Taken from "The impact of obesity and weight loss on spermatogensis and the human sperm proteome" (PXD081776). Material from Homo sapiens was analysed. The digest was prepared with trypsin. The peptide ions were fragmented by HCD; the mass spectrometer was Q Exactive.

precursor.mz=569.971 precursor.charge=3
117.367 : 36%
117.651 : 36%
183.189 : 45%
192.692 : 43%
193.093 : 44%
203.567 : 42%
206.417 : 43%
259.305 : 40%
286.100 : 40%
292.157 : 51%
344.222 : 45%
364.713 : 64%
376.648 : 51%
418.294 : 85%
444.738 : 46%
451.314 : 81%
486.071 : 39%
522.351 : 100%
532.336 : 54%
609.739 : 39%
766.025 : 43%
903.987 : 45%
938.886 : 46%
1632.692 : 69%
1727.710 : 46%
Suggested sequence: [TMTpro]-INAS[Phospho]TDSLAK[TMTpro]
Estimated probability: 0.45
Lower-ranked matches: [TMTpro]-INAST[Phospho]DSLAK[TMTpro] - 0.35; [TMTpro]-INASTDS[Phospho]LAK[TMTpro] - 0.10
Localization is not certain.
Neutral mass: 1706.891 Da
Fragment ions (top candidate):
117.367 : 36% "unknown"
117.651 : 36% "unknown"
183.189 : 45% "unknown"
192.692 : 43% "unknown"
193.093 : 44% "unknown"
203.567 : 42% "unknown"
206.417 : 43% "unknown"
259.305 : 40% "unknown"
286.100 : 40% "unknown"
292.157 : 51% "unknown"
344.222 : 45% "unknown"
364.713 : 64% "unknown"
376.648 : 51% "unknown"
418.294 : 85% "b1"
444.738 : 46% "unknown"
451.314 : 81% "y1"
486.071 : 39% "unknown"
522.351 : 100% "y2"
532.336 : 54% "b2"
609.739 : 39% "unknown"
766.025 : 43% "unknown"
903.987 : 45% "unknown"
938.886 : 46% "unknown"
1632.692 : 69% "unknown"
1727.710 : 46% "unknown"